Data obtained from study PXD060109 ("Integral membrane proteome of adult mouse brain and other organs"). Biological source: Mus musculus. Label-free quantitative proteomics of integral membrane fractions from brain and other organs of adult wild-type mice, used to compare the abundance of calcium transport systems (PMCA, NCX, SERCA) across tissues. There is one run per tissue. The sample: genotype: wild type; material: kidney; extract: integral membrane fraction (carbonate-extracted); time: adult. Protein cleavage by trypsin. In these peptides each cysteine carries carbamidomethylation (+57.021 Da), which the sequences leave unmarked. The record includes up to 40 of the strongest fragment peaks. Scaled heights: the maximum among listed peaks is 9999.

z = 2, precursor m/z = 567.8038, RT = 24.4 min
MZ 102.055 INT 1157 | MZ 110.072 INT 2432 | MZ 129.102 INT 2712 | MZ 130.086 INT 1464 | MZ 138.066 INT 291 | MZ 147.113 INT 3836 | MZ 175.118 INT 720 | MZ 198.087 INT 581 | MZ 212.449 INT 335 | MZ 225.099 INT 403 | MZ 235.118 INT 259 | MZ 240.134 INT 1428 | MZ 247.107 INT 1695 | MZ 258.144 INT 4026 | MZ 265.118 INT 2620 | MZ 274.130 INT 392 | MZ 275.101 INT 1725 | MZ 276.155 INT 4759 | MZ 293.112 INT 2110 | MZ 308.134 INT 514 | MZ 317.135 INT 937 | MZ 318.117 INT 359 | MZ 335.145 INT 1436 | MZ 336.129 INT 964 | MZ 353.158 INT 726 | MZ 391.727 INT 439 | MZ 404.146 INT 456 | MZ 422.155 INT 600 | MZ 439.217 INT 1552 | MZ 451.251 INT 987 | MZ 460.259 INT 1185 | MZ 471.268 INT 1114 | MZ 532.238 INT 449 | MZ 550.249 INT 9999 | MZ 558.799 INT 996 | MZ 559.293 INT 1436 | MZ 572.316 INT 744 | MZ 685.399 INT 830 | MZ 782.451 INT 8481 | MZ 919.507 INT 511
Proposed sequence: QSHPLTPAQR
Reliability: very high, 99%
Other possibilities: none in contention
Elemental formula: C48H79N17O15
Theoretical neutral mass: 1133.5942 Da
Precursor error: -1.0 ppm
Explained intensity: 35%
Bonds covered: 6 of 9
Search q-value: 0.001
Measured neutral mass: 1133.593 Da
Order not fixed by the main ion series: Q1-S2, P7-Q9
Ion assignments:
110.072  imm. H
175.118  y(1)
198.087  b(2)-H2O
335.145  b(3)-H2O
336.129  b(3)-NH3
353.158  b(3)
391.727  y(7)(2+)
451.251  y(8)-H2O(2+)
460.259  y(8)(2+)
471.268  y(4)
558.799  precursor-H2O(2+)
559.293  precursor-NH3(2+)
572.316  y(5)
685.399  y(6)
782.451  y(7)
919.507  y(8)